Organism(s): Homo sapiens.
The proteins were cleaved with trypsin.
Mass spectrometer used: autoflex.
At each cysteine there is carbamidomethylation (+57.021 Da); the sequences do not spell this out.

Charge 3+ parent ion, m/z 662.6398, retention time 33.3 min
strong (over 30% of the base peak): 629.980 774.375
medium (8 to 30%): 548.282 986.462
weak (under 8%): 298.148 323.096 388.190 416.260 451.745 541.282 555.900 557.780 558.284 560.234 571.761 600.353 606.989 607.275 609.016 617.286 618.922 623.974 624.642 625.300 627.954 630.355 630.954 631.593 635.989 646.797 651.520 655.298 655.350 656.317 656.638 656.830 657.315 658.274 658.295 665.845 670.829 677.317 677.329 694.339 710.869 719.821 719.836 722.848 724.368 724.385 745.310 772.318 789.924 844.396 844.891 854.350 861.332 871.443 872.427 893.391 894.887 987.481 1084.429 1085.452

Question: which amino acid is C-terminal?
Arginine, R.

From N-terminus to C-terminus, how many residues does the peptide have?
Peptide length = 16 residues.

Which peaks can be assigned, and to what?
548.282 y4, 677.329 y5, 774.375 y6, 451.745 y7^2, 893.391 y14^2, 655.350 b6, 1084.429 b9, 655.298 b11^2, 719.821 b12^2, 722.848 y12-H3PO4^2, 724.368 b7-H3PO4, 871.443 b8-H3PO4, 986.462 b9-H3PO4, 557.780 b10-H3PO4^2, 670.829 b12-H3PO4^2, 629.980 p-H3PO4^3, 656.638 p-H2O^3

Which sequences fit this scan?
SLSRPNS[Phospho]FDKPEPFER (very strong, 98%)